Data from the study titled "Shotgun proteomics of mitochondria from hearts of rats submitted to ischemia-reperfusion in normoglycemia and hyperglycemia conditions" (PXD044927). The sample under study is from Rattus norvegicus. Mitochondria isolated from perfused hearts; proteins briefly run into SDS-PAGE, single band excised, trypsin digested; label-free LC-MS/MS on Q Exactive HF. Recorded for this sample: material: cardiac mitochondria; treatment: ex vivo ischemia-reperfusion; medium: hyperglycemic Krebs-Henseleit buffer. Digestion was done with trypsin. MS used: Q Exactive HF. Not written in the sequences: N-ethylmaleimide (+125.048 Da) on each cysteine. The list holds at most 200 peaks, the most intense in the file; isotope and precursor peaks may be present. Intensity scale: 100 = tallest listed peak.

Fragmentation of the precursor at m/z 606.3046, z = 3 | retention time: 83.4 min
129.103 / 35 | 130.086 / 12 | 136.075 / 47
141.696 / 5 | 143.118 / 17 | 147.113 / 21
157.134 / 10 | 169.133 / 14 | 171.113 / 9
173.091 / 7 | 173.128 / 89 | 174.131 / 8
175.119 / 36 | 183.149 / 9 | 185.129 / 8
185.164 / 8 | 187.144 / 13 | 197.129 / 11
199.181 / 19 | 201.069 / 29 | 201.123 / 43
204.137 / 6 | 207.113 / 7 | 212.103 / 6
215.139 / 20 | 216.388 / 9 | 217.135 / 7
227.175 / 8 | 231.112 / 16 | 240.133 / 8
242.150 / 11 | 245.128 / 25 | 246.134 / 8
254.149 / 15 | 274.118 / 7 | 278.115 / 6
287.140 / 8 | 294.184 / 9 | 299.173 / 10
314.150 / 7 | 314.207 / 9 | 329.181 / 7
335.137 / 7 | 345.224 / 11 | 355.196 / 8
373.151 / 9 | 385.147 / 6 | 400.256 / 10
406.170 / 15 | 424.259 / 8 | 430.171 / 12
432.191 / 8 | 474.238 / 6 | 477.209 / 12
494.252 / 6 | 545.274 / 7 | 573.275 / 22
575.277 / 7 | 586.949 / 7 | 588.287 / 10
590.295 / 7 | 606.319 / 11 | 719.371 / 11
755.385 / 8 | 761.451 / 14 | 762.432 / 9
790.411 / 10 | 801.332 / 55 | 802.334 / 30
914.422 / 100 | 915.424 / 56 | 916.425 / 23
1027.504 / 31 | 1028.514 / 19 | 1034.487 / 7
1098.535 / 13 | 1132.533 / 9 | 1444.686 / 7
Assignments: y(1)+ +R at 175.119, y(3)+ +AV at 345.224, y(4)+ +C at 573.275, y(4)++ at 287.140, y(5)+ +C at 801.332, y(6)+ +L at 914.422, y(7)+ +I at 1027.504, y(8)+ +A at 1098.535, b(2)+ +SI at 201.123, b(3)+ +I at 314.207, b(7)+ at 719.371, b(8)+ +A at 790.411, b(5)-H2O+ at 424.259, a(2)+ at 173.128, int(AV-CO) at 143.118, int(IA-CO) at 157.134, int(AV) at 171.113, int(IA) at 185.129, int(II-CO) at 199.181, int(II) at 227.175, int(IAG) at 242.150, int(YN) at 278.115, int(NAI) at 299.173, int(GYN) at 335.137, int(AGYN) at 406.170, imm(Y) at 136.075, a(2)+ isotope at 174.131, y(5)+ isotope at 802.334, y(6)+ isotope at 915.424, y(6)+ 2nd isotope at 916.425, y(7)+ isotope at 1028.514
Possible peptides:
1. SIIAGYNAILCCAVR | fairly high
Modified residues: only the fixed ones; Calculated mass: 1815.9012 Da; Intensity explained: 60%; Organism: Rattus norvegicus; Order not fixed by the main ion series: S1-I2, A4-N7, A13-V14